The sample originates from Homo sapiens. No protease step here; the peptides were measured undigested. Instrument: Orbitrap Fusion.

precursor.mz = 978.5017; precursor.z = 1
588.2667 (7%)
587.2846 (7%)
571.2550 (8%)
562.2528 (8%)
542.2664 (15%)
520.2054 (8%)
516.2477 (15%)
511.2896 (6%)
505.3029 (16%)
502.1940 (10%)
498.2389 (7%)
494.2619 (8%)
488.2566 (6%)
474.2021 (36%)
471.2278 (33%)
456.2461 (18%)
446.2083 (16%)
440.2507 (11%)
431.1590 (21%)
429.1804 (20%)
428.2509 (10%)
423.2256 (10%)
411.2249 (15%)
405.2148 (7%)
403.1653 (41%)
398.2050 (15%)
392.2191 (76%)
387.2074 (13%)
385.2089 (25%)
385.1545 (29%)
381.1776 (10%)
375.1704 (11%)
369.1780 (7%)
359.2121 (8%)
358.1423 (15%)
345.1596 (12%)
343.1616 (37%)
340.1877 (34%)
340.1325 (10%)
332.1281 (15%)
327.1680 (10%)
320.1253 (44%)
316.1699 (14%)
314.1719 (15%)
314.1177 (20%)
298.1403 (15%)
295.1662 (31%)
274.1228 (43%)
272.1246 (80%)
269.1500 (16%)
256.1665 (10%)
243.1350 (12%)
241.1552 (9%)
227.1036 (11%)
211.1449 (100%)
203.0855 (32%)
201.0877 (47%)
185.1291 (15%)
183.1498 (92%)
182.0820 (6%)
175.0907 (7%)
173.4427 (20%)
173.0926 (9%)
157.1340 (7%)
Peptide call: AEAMALPLY, confident, 99%
PTMs: none
Elemental formula: C45H71N9O13S
Precursor mass error: +5.3 ppm
Order not shown by the fragments: A1-E2
Annotation: 182.0820 -> y1, 295.1662 -> y2, 392.2191 -> y3, 505.3029 -> y4, 201.0877 -> b2, 272.1246 -> b3, 403.1653 -> b4, 474.2021 -> b5, 587.2846 -> b6, 385.1545 -> b4-H2O, 173.0926 -> a2, 375.1704 -> a4, 446.2083 -> a5, 274.1228 -> AMA internal, 314.1177 -> EAM-H2O internal, 316.1699 -> MAL internal, 332.1281 -> EAM internal, 387.2074 -> AMAL internal